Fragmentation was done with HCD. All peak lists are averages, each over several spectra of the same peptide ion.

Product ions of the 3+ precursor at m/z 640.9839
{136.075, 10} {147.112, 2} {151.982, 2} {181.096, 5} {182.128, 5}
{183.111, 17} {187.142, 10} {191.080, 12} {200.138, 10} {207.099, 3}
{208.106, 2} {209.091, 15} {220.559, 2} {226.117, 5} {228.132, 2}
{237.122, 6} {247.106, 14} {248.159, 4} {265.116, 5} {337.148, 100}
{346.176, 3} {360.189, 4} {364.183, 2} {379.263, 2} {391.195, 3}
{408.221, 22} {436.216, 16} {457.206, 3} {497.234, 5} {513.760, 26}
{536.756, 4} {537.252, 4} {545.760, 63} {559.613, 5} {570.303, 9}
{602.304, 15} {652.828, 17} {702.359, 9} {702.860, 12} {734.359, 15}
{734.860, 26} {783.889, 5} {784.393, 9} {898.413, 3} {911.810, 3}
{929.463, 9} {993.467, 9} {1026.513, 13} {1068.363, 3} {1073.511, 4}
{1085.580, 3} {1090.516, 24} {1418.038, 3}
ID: EPQVYTLPPSREEM[Oxidation]TK
Est. probability: 95%
Other candidates: EPQVYTLPP[Oxidation]SREEMTK (prob. 5%)
These differ only in where the modification sits.
Calculated mass: 1919.9299 Da | Explained intensity: 79%
Peak assignments, taking the likeliest candidate: 337.148: b3-H2O | 545.760: y9^2+ | 513.760: y9-CH4SO^2+ | 734.860: y12^2+ isotope | 1090.516: y9 | 652.828: y11^2+ | 436.216: b4-H2O | 209.091: b2-H2O | 602.304: y10^2+ | 734.359: y12^2+ | 247.106: internal YT-H2O | 1026.513: y9-CH4SO | 702.860: y12-CH4SO^2+ isotope | 200.138: internal QV-CO | 136.075: Y immonium | 993.467: y8 | 570.303: y10-CH4SO^2+ | 702.359: y12-CH4SO^2+ | 929.463: y8-CH4SO | 237.122: internal YT-CO | 226.117: internal PQ | 265.116: internal YT | 783.889: y13^2+ | 497.234: y8^2+ | 537.252: y9-NH3^2+ | 536.756: y9-H2O^2+ | 248.159: y2 | 346.176: internal VYT-H2O | 391.195: internal QVY | 364.183: internal VYT | 228.132: internal QV | 147.112: y1